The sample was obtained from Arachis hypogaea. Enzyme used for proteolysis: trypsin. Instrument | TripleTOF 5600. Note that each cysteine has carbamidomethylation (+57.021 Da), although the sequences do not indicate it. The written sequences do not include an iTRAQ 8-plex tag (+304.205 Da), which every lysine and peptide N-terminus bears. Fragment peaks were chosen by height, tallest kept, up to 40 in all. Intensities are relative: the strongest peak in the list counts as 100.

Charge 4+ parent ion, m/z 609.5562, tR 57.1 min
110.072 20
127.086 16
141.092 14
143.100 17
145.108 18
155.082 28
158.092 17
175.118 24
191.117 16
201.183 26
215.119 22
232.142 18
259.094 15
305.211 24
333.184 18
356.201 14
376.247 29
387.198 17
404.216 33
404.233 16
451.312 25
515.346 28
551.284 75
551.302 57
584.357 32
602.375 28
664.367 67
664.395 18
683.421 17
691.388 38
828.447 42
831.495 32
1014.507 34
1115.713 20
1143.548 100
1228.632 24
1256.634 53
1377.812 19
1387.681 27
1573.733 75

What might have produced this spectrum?
AVTDHGEELMADVVLFATGR, 0.99

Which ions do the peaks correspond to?
175.118 (y1 +R), 232.142 (y2 +G), 333.184 (y3 +T), 404.216 (y4 +A), 551.284 (y5 +F), 664.367 (y6 +L), 376.247 (b1 +A), 691.388 (b4 +VTD), 828.447 (b5 +H), 1014.507 (b7 +GE), 1143.548 (b8 +E), 1256.634 (b9 +L), 1387.681 (b10 +M), 1573.733 (b12 +AD), 158.092 (y1-NH3), 387.198 (y4-NH3), 1228.632 (a9), 110.072 (imm(H)), 305.211 (cleaved tag)

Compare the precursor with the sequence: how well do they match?
Calculation gives m/z 609.5690, hence an error of -21.0 ppm.

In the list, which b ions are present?
b1, b4, b5, b7, b8, b9, b10 and b12.

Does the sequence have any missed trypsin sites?
None.

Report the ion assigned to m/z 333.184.
At m/z 333.184: y3, corresponding to the last 3 residues (TGR), charge 1+.